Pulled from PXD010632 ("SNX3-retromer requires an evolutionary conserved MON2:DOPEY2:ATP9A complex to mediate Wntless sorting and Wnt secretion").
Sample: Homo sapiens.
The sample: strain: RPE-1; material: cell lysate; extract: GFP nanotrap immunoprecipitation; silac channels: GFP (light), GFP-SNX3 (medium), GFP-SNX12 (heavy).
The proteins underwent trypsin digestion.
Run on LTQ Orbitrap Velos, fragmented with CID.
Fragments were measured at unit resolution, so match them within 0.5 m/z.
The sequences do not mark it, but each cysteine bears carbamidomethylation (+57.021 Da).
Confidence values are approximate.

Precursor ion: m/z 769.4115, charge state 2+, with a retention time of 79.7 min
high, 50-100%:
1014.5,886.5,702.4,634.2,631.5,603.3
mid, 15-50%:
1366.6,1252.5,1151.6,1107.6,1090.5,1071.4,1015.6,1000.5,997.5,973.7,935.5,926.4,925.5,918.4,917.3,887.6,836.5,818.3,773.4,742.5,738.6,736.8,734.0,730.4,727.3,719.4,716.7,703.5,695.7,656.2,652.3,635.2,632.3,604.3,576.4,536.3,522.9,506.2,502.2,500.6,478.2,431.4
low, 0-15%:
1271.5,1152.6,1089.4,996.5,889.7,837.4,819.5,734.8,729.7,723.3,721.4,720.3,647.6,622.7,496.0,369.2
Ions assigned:
b3-H2O+: 369.2
y3+: 431.4
y4+: 502.2
b4-H2O+: 506.2
y10++: 576.4
y5+: 603.3
y5+ 13C: 604.3
b5-H2O+: 634.2
b5-H2O+ 13C: 635.2
b5+: 652.3
y6+: 702.4
y6+ 13C: 703.5
y7+: 773.4
b7-H2O+: 818.3
b7-H2O+ 13C: 819.5
b7+: 836.5
y8+: 886.5
y8+ 13C: 887.6
b8+: 935.5
y9-H2O+: 996.5
y9+: 1014.5
y9+ 13C: 1015.6
b10-NH3+: 1090.5
b10+: 1107.6
y10+: 1151.6
y10+ 13C: 1152.6
b11-H2O+: 1252.5
b12-NH3+: 1366.6
Best candidate: EEQHQLAVTAYLK[+8.0142] (very high)
Modified residues: a heavy SILAC label on K13; Molecular formula: C62[13C]6H108N16[15N]2O22; Calculated mass: 1536.8028 Da; Precursor error: +3.7 ppm; Bond coverage: 8 of 12; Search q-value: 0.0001; Taxon: Homo sapiens; Neutral mass: 1536.808 Da